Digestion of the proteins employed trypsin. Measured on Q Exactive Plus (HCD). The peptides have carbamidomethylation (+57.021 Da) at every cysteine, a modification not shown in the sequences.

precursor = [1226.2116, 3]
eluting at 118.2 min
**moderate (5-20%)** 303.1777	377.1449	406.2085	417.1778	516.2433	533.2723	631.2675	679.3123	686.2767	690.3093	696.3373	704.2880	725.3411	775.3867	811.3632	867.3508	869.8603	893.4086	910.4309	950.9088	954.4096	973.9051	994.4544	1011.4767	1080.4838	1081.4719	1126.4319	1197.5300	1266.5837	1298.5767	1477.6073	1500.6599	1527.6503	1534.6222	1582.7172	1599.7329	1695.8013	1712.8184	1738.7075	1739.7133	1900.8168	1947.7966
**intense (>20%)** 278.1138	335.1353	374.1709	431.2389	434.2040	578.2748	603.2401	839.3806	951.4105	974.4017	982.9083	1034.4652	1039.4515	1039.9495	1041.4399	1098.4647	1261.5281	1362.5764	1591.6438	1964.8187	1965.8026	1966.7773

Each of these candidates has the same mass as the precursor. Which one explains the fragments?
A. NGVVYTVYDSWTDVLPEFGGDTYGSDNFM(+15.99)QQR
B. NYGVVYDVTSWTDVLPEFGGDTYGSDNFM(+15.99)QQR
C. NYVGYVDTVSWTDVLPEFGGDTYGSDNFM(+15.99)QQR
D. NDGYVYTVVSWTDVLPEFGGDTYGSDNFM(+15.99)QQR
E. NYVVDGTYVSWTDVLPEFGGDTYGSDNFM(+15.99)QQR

B, sequence NYGVVYDVTSWTDVLPEFGGDTYGSDNFM(+15.99)QQR. b and y ion matches: 24 for A, 30 for B, 27 for C, 23 for D and 24 for E.

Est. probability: 0.99
Ion assignments:
  278.1138 b2
  303.1777 y2
  335.1353 b3
  374.1709 PEF internal
  377.1449 DNF internal
  406.2085 a4
  417.1778 b4-NH3
  431.2389 y3
  434.2040 b4
  516.2433 b5-NH3
  533.2723 b5
  578.2748 y4
  603.2401 PEFGGD internal
  631.2675 y10 2+
  679.3123 b6-NH3
  696.3373 b6
  725.3411 y5
  775.3867 y6-CH4SO
  811.3632 b7
  839.3806 y6
  869.8603 y15 2+
  893.4086 b8-NH3
  910.4309 b8
  950.9088 y17-CH4SO 2+
  951.4105 y17-CH4SO 2+ iso1
  954.4096 y7
  973.9051 y17-H2O 2+
  974.4017 y17-NH3 2+
  982.9083 y17 2+
  994.4544 b9-NH3
  1011.4767 b9
  1034.4652 y9-CH4SO
  1039.4515 y18 2+
  1039.9495 y18 2+ iso1
  1041.4399 y8
  1098.4647 y9
  1197.5300 y10-CH4SO
  1261.5281 y10
  1266.5837 b11-H2O
  1298.5767 y11-CH4SO
  1362.5764 y11
  1477.6073 y12
  1500.6599 b13
  1527.6503 y14-CH4SO
  1534.6222 y13
  1582.7172 b14-NH3
  1591.6438 y14
  1599.7329 b14
  1695.8013 b15-NH3
  1712.8184 b15
  1738.7075 y15
  1739.7133 y15 iso1
  1900.8168 y17-CH4SO
  1947.7966 y17-NH3
  1964.8187 y17